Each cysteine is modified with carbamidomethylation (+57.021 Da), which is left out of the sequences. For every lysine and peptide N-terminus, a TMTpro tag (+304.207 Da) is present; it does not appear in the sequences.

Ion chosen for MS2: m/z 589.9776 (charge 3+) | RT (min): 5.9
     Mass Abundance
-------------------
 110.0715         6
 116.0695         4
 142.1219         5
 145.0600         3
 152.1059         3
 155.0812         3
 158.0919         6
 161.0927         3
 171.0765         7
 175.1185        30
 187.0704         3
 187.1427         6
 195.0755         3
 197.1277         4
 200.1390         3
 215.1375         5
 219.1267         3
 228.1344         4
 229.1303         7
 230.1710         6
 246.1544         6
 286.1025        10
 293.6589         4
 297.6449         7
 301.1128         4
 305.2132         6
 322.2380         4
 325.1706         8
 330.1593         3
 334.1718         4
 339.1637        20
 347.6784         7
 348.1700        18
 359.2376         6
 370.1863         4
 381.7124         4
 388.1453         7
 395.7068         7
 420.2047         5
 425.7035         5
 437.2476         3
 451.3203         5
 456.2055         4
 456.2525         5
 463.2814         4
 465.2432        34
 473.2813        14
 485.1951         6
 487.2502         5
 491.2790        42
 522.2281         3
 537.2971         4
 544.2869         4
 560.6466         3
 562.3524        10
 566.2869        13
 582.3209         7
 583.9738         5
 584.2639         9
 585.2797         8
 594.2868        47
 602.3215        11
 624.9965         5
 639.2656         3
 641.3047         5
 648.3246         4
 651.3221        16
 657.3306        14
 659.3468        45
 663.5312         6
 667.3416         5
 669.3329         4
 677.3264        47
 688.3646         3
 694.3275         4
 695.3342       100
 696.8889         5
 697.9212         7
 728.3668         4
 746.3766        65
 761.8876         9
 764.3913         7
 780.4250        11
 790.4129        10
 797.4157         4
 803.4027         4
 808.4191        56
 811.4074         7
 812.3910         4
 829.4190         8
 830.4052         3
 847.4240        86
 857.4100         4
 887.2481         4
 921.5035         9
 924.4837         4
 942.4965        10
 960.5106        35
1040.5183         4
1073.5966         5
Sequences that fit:
1. CETILTSGENLAR: 0.99
Mass error: -2.7 ppm
Share of listed intensity explained: 66%
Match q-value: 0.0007
Measured neutral mass: 1766.911 Da
Order not fixed by the main ion series: none
Annotated peaks: 145.06 (int. SG) | 158.09 (y1-NH3) | 175.12 (y1) | 187.07 (int. GE) | 187.14 (int. TI-CO) | 197.13 (int. TI-H2O) | 200.14 (int. NL-CO) | 215.14 (int. TI) | 228.13 (int. NL) | 229.13 (y2-NH3) | 246.15 (y2) | 301.11 (int. GEN) | 305.21 (intact tag) | 359.24 (y3) | 388.15 (int. SGEN) | 437.25 (a1) | 456.25 (y4-NH3) | 465.24 (b1) | 473.28 (y4) | 537.30 (y10++) | 566.29 (a2) | 583.97 (prec-H2O+++) | 594.29 (b2) | 602.32 (y5) | 659.35 (y6) | 667.34 (a3) | 677.33 (b3-H2O) | 695.33 (b3) | 728.37 (y7-H2O) | 746.38 (y7) | 780.43 (a4) | 790.41 (b4-H2O) | 808.42 (b4) | 829.42 (y8-H2O) | 830.41 (y8-NH3) | 847.42 (y8) | 921.50 (b5) | 942.50 (y9-H2O) | 960.51 (y9) | 1073.60 (y10)

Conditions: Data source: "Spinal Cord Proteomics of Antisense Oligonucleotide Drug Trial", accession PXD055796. Material from Homo sapiens was analysed. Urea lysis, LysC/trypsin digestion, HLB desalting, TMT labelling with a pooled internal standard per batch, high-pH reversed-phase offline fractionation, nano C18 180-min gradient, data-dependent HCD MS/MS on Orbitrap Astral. Recorded for this sample: run type: fraction series; material: spinal cord tissue; extract: high-pH reversed-phase peptide fraction; fraction: 62. Proteins were proteolysed with trypsin. Acquisition details: instrument Orbitrap Astral, fragmentation HCD.